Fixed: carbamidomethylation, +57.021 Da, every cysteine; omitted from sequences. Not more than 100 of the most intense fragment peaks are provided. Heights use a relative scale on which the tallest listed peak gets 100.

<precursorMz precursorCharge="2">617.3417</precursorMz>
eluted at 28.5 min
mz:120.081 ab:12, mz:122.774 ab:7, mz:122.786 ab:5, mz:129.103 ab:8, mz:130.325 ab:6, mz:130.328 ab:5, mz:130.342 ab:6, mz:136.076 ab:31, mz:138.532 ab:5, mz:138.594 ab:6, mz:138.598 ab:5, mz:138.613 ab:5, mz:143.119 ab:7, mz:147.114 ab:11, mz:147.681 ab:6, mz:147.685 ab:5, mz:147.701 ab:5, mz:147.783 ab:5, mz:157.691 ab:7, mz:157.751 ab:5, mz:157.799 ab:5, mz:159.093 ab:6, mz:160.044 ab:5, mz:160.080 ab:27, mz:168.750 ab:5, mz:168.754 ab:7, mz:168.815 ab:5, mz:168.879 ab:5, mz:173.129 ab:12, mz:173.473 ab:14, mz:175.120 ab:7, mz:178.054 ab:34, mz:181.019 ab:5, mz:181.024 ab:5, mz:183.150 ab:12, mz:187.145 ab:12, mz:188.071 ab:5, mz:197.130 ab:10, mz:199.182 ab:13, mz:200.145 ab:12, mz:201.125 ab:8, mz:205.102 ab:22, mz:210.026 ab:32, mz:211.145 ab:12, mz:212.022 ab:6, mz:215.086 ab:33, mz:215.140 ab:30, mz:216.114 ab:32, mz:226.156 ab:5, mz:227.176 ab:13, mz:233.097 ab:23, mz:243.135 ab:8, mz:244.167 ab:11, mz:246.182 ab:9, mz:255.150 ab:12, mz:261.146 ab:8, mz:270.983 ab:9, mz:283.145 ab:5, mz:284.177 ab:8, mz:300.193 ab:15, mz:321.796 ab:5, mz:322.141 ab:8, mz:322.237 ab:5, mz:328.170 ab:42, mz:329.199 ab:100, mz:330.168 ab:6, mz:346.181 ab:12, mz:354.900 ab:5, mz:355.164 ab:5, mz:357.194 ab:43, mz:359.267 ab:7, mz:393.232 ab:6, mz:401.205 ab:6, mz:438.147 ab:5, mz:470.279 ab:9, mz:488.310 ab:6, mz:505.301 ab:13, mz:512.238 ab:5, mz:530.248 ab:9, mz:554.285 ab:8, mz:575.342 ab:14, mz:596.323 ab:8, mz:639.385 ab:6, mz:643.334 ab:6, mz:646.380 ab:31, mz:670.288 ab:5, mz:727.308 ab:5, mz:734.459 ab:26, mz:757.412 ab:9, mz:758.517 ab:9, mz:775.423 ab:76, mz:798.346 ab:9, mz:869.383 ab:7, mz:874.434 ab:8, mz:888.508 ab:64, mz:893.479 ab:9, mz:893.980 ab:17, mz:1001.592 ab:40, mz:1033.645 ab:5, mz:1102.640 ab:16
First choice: MTLLEASELVK, probability 0.99
PTMs: none | Calculated mass: 1232.6686 Da | Mass error: +0.2 ppm | From protein: Large ribosomal subunit protein bL12 (rplL, Q1Q129) | Position in protein: 26-36 | Protein's organism: Kuenenia stuttgartiensis | Order not fixed by the main ion series: none
Peak labels: 147.114: y1, 246.182: y2, 359.267: y3, 488.310: y4, 575.342: y5, 646.380: y6, 775.423: y7, 888.508: y8, 1001.592: y9, 1102.640: y10, 233.097: b2, 346.181: b3, 129.103: y1-18, 757.412: y7-18, 215.086: b2-18, 328.170: b3-18, 205.102: a2, 330.168: internal SEL, 401.205: internal LEAS

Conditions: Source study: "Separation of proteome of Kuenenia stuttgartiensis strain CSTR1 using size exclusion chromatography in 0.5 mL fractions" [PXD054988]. organism=Candidatus Kuenenia stuttgartensis. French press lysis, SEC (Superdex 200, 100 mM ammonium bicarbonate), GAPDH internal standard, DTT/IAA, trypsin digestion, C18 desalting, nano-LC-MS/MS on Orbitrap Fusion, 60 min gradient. Conditions of this sample: run type: fraction series; strain: CSTR1; material: cell extract; extract: size exclusion fraction F4 (0.5 mL); fraction: F4. Proteolysis was carried out with trypsin. Spectra were acquired by HCD fragmentation; the instrument was Orbitrap Fusion.